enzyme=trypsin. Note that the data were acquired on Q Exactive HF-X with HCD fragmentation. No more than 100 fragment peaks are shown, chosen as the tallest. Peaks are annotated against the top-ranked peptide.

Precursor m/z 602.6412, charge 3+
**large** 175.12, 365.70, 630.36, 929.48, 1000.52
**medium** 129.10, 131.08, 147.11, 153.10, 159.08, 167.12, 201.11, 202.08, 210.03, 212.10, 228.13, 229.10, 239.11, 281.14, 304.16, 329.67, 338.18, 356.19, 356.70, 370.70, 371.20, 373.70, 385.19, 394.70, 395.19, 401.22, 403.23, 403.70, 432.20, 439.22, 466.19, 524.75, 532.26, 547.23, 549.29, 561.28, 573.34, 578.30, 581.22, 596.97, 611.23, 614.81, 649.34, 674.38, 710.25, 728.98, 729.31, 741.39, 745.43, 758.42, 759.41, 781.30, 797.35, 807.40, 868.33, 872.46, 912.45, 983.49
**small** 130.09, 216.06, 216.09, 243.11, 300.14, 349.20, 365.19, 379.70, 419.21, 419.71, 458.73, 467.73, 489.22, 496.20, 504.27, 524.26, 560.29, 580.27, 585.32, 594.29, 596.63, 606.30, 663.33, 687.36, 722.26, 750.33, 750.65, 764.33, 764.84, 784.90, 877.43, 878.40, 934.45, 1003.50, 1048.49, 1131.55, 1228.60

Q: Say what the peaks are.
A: 175.12 y1+, 304.16 y2+, 403.23 y3+, 573.34 y5+, 630.36 y6+, 758.42 y7+, 379.70 y7++, 872.46 y8+, 929.48 y9+, 1000.52 y10+, 1131.55 y11+, 1228.60 y12+, 614.81 y12++, 239.11 b2+, 578.30 b5+, 338.18 b6++, 403.70 b7++, 877.43 b8+, 439.22 b8++, 934.45 b9+, 467.73 b9++, 1048.49 b10+, 524.75 b10++, 741.39 y7-NH3+, 370.70 y7-H2O++, 912.45 y9-NH3+, 983.49 y10-NH3+, 606.30 y12-NH3++, 349.20 b3-H2O+, 560.29 b5-H2O+, 561.28 b5-NH3+, 281.14 b5-NH3++, 329.67 b6-NH3++, 394.70 b7-H2O++, 395.19 b7-NH3++, 458.73 b9-H2O++, 580.27 b11-NH3++, 807.40 b16-H2O++, 596.63 precursor-H2O+++, 596.97 precursor-NH3+++, 201.11 internal-PM-CO, 212.10 internal-PN, 228.13 internal-GGI, 229.10 internal-PM, 243.11 internal-NQ, 300.14 internal-PMA, 356.19 internal-QGGI

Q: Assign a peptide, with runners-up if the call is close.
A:
- HTKPNPMAGNQGGIVER (secure)

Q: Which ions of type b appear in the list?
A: b2, b5, b6, b7, b8, b9 and b10.

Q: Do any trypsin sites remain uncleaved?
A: Missed sites: 0.